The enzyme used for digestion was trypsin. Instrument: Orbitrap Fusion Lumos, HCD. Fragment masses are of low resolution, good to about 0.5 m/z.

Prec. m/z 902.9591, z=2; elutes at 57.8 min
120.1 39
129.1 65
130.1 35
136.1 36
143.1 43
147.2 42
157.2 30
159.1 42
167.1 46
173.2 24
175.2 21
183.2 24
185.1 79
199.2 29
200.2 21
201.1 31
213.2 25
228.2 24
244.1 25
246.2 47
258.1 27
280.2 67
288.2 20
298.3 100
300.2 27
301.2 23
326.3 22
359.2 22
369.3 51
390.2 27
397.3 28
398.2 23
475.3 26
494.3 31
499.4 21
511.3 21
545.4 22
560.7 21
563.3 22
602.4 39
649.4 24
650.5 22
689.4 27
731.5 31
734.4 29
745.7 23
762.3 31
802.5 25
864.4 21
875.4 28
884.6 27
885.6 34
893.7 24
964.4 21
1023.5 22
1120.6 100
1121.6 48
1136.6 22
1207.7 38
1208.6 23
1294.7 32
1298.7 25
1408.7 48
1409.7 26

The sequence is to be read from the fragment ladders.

Precursor: m/z 902.9591; charge: 2+; neutral mass: 1803.904 Da.

y fragments, read from the C-terminus, starting with one water and one proton (19.018):
y1 147.2: +128.2 = K/Q
y2 246.2: +99.0 = V
y3 359.2: +113.0 = L/I
y4 545.4: +186.2 = W
y5 602.4: +57.0 = G
y6 731.5: +129.1 = E
y8 1023.5: +292.0 = possibly E + Y
y9 1120.6: +97.1 = P
y10 1207.7: +87.1 = S
y11 1294.7: +87.0 = S
y12 1408.7: +114.0 = N
What remains between the final y ion and the whole peptide (MH+)? 396.2 = residues not identified by this step

b series, reading in from the N-terminus, initial value a proton (1.007):
b2 185.1: +184.1 = possibly A + L/I, or P + S
b3 298.3: +113.2 = L/I
b4 397.3: +99.0 = V
b5 511.3: +114.0 = N

The steps fix [gap 184.1]LVNSSP[gap 292.0]EGWLV(K/Q), where a mass stands for residues that they leave open. I and L are not distinguished.

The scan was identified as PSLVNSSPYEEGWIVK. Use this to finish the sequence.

Gap 184.1 -> PS (184.085)
Gap 292.0 -> YE (292.106)
The whole peptide comes to 1803.904 Da, against 1803.904 measured.

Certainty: very strong, 99%
Explained peaks: y(1) 147.2, y(2) 246.2, y(3) 359.2, y(4) 545.4, y(5) 602.4, y(6) 731.5, y(8) 1023.5, y(9) 1120.6, y(10) 1207.7, y(11) 1294.7, y(12) 1408.7, b(2) 185.1, b(3) 298.3, b(4) 397.3, b(5) 511.3, y(1)-H2O 129.1, y(2)-H2O 228.2, b(2)-H2O 167.1, b(3)-H2O 280.2, b(5)-NH3 494.3, a(2) 157.2, a(4) 369.3, Y immonium 136.1, W immonium 159.1, y(9) iso1 1121.6, y(10) iso1 1208.6, y(12) iso1 1409.7